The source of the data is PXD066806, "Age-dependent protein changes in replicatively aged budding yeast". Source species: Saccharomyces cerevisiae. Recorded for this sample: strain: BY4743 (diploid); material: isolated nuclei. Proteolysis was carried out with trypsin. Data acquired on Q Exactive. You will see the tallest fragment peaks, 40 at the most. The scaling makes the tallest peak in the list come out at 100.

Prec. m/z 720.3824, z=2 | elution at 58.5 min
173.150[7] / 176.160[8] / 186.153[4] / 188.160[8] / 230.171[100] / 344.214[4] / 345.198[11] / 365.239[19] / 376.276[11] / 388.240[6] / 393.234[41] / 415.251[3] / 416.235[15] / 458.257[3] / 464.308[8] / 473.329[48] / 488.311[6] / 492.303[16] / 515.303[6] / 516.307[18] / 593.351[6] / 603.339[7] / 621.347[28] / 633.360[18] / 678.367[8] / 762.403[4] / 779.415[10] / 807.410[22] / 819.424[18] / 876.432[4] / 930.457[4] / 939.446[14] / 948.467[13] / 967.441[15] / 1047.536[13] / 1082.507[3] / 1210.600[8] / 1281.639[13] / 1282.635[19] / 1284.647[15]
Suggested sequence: [+229.1629]-YVEGEC[+57.0215]PK[+229.1629] (0.99)
Modifications: a TMT 6/10/11-plex tag on the N-terminus, carbamidomethylation on C6 and a TMT 6/10/11-plex tag on K8 | Elemental formula: C58[13C]8H104N12[15N]2O19S | Calculated monoisotopic mass: 1438.7532 Da | Intensity explained: 72% | Backbone bonds with an ion: 7 of 7 | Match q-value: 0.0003 | Protein's organism: Saccharomyces cerevisiae | Observed mass: 1438.750 Da | Order not fixed by the main ion series: none
Marked peaks: 230.171 intact tag, 473.329 y2, 393.234 b1, 621.347 b3, 807.410 b5, 365.239 a1, 819.424 y5, 633.360 y3, 492.303 b2, 967.441 b6, 939.446 a6, 1047.536 y7, 948.467 y6, 376.276 y1, 779.415 a5, 678.367 b4, 464.308 a2, 603.339 b3-H2O, 593.351 a3, 762.403 y4, 930.457 y6-H2O